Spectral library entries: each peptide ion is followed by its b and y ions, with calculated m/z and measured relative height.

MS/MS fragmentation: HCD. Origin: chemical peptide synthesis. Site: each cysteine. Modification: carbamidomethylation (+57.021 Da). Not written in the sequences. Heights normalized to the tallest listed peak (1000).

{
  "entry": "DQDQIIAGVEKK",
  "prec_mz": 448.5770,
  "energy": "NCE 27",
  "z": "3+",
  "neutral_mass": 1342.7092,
  "data": [[138.11,8,"y2++"],[147.11,49,"y1"],[244.09,609,"b2"],[252.16,22,"y4++"],[275.21,169,"y2"],[280.67,114,"y5++"],[316.19,351,"y6++"],[359.12,76,"b3"],[372.73,288,"y7++"],[404.25,93,"y3"],[429.28,116,"y8++"],[487.18,344,"b4"],[493.31,103,"y9++"],[503.32,51,"y4"],[550.82,696,"y10++"],[560.34,518,"y5"],[600.26,424,"b5"],[614.85,17,"y11++"],[631.38,1000,"y6"],[713.35,41,"b6"],[744.46,251,"y7"],[784.38,2,"b7"],[841.41,9,"b8"],[857.55,88,"y8"]]
}

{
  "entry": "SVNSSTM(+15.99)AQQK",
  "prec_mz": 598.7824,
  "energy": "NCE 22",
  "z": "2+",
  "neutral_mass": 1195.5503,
  "data": [[147.11,81,"y1"],[187.11,328,"b2"],[301.15,90,"b3"],[388.18,104,"b4"],[505.73,1000,"y9++"],[722.35,219,"y6"],[809.38,285,"y7"],[896.41,279,"y8"],[922.39,69,"b9"],[1010.46,405,"y9"]]
}

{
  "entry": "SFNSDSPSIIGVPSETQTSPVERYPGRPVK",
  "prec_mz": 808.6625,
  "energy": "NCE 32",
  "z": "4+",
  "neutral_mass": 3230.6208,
  "data": [[147.11,13,"y1"],[235.11,88,"b2"],[343.23,11,"y3"],[349.15,24,"b3"],[436.18,18,"b4"],[486.79,10,"y8++"],[551.21,32,"b5"],[638.24,36,"b6"],[649.37,40,"y11++"],[653.41,17,"y6"],[676.69,300,"y18+++"],[692.89,48,"y12++"],[709.71,9,"y19+++"],[735.29,5,"b7"],[743.41,103,"y13++"],[807.44,60,"y14++"],[816.47,8,"y7"],[822.33,36,"b8"],[857.97,121,"y15++"],[865.47,11,"y24+++"],[922.49,68,"y16++"],[935.41,66,"b9"],[966.00,120,"y17++"],[972.57,5,"y8"],[1014.53,1000,"y18++"],[1048.49,11,"b10"],[1064.06,35,"y19++"],[1092.57,198,"y20++"],[1105.52,58,"b11"],[1149.12,60,"y21++"],[1204.58,18,"b12"],[1249.17,6,"y23++"],[1297.70,8,"y24++"]]
}

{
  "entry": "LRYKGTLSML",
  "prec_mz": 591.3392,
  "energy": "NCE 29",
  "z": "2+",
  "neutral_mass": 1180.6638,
  "data": [[132.10,855,"y1"],[263.14,677,"y2"],[270.19,148,"b2"],[350.17,176,"y3"],[416.76,237,"b7++"],[460.27,433,"b8++"],[525.79,1000,"b9++"],[534.80,636,"y9++"],[561.35,370,"b4"],[719.42,228,"b6"],[832.50,919,"b7"],[919.54,831,"b8"],[1050.58,274,"b9"],[1068.59,184,"y9"]]
}

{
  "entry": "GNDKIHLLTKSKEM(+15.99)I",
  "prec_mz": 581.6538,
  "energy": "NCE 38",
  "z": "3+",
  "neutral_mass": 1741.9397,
  "data": [[132.10,172,"y1"],[172.07,236,"b2"],[279.14,188,"y2"],[333.17,601,"b6++"],[389.71,434,"b7++"],[528.28,341,"b5"],[608.34,382,"y10++"],[623.31,490,"y5"],[665.34,1000,"b6"],[751.40,367,"y6"],[778.42,291,"b7"],[852.45,490,"y7"],[965.53,291,"y8"]]
}

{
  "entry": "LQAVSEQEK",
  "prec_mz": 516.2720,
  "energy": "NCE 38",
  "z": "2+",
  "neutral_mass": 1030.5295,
  "data": [[147.11,1000,"y1"],[242.15,598,"b2"],[276.16,115,"y2"],[313.19,201,"b3"],[404.21,213,"y3"],[620.29,492,"y5"],[719.36,319,"y6"],[790.39,972,"y7"],[918.45,203,"y8"]]
}

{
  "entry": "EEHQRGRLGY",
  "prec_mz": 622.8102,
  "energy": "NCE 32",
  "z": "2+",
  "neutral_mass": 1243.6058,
  "data": [[182.08,81,"y1"],[239.10,65,"y2"],[396.15,167,"b3"],[447.22,285,"b7++"],[493.77,1000,"y8++"],[532.27,256,"b9++"],[558.29,521,"y9++"],[565.31,245,"y5"]]
}

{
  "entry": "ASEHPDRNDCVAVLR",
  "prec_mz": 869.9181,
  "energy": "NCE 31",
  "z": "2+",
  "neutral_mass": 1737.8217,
  "data": [[175.12,393,"y1"],[288.20,56,"y2"],[397.18,98,"b7++"],[425.18,172,"b4"],[458.31,31,"y4"],[551.79,339,"y9++"],[591.73,48,"b10++"],[637.26,163,"b6"],[641.27,121,"b11++"],[657.83,170,"y11++"],[676.79,308,"b12++"],[717.41,432,"y6"],[726.36,1000,"y12++"],[782.86,33,"b14++"],[793.36,36,"b7"],[907.40,32,"b8"],[946.48,76,"y8"],[1022.43,312,"b9"],[1102.58,124,"y9"],[1281.53,31,"b11"],[1352.56,31,"b12"],[1451.63,41,"b13"],[1564.72,113,"b14"]]
}

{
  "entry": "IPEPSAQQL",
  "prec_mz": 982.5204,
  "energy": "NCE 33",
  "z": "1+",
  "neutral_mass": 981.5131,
  "data": [[132.10,14,"y1"],[211.14,115,"b2"],[260.16,108,"y2"],[340.19,161,"b3"],[388.22,69,"y3"],[437.24,42,"b4"],[459.26,29,"y4"],[524.27,78,"b5"],[546.29,19,"y5"],[595.31,118,"b6"],[643.34,1000,"y6"],[723.37,196,"b7"],[772.38,29,"y7"],[851.43,181,"b8"],[869.44,322,"y8"]]
}

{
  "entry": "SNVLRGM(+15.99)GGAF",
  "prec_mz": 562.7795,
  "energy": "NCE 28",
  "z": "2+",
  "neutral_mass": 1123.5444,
  "data": [[166.09,1000,"y1"],[202.08,793,"b2"],[237.12,321,"y2"],[294.14,25,"y3"],[301.15,313,"b3"],[351.17,69,"y4"],[387.70,14,"b7++"],[414.23,33,"b4"],[416.21,17,"b8++"],[444.72,225,"b9++"],[462.24,67,"y9++"],[480.24,276,"b10++"],[498.20,11,"y5"],[519.26,18,"y10++"],[555.22,76,"y6"],[570.34,188,"b5"],[627.36,31,"b6"],[711.32,235,"y7"],[774.39,149,"b7"],[824.41,517,"y8"],[831.41,74,"b8"],[888.44,372,"b9"],[923.48,266,"y9"],[959.47,663,"b10"],[1037.52,7,"y10"]]
}